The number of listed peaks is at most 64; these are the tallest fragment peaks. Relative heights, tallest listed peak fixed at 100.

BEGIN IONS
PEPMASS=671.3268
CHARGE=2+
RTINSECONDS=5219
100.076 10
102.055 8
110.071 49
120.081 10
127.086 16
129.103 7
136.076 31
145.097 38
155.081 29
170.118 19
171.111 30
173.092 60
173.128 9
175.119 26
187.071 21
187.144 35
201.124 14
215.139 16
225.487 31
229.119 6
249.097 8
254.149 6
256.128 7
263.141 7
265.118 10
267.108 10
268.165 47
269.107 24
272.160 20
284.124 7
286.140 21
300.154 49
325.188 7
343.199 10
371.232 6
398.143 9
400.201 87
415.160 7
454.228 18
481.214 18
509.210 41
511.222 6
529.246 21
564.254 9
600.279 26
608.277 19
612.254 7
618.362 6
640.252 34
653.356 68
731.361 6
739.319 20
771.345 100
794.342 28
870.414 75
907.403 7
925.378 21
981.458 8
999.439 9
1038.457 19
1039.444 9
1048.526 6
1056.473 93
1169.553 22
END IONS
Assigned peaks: 263.141 -> y2 +ML | 400.201 -> y3 +H | 529.246 -> y4 +E | 600.279 -> y5 +A | 771.345 -> y7 +GN | 870.414 -> y8 +V | 999.439 -> y9 +E | 1056.473 -> y10 +G | 1169.553 -> y11 +L | 173.092 -> b2 +AT | 343.199 -> b4 +LG | 981.458 -> y9-18 | 1038.457 -> y10-18 | 1039.444 -> y10-17 | 155.081 -> b2-18 | 268.165 -> b3-18 | 325.188 -> b4-18 | 454.228 -> b5-18 | 145.097 -> a2 | 171.111 -> int LG | 187.071 -> int GE | 187.144 -> int TL-28 | 201.124 -> int EV-28 | 215.139 -> int TL | 229.119 -> int EV | 249.097 -> int EH-18 | 254.149 -> int TLG-18 | 267.108 -> int EH | 269.107 -> int HM | 272.160 -> int TLG | 286.140 -> int GEV | 300.154 -> int LGE | 102.055 -> imm. E | 110.071 -> imm. H
Putative peptide: ATLGEVGNAEHML (0.99)
Mods: none; Chemical formula: C56H92N16O20S; Share of listed intensity explained: 67%; Backbone bonds with an ion: 9 of 12; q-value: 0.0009; Precursor neutral mass: 1340.639 Da; Termini: one end was not made by the enzyme; Order taken from the database: A1-T2, G7-N8, M12-L13

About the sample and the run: The proteins underwent trypsin digestion. MS instrument: Q Exactive HF | fragmentation: HCD.